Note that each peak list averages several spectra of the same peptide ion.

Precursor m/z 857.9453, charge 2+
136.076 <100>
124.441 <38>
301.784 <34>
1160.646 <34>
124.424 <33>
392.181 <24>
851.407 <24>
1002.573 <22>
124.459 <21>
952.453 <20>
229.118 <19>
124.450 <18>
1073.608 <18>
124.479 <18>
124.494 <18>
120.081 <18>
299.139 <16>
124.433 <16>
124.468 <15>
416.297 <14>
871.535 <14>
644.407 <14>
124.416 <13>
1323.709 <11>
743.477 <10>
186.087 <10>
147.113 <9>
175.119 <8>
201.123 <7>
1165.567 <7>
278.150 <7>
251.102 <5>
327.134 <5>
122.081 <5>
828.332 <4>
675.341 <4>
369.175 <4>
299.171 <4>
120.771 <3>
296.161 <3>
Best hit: LDYYSAMQVLDRLK, high
Elemental formula: C77H123N19O23S
Monoisotopic mass: 1713.8760 Da
Matched intensity: 48%
Backbone bonds with an ion: 10 of 13
Protein: Ferric enterobactin-binding periplasmic protein FepB (fepB, P0AEL6)
Position in protein: 302-315
Stretches of unproven order: L1-D2, L10-D11, R12-L13
Fragment annotation:
* 147.113 = y1
* 416.297 = y3
* 644.407 = y5
* 743.477 = y6
* 871.535 = y7
* 1002.573 = y8
* 1073.608 = y9
* 1160.646 = y10
* 1323.709 = y11
* 229.118 = b2
* 392.181 = b3
* 201.123 = a2
* 251.102 = internal-YS
* 299.139 = internal-YY-CO
* 327.134 = internal-YY
* 136.076 = immonium Y

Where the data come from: The sample was sourced from Escherichia coli. Frag. method: HCD.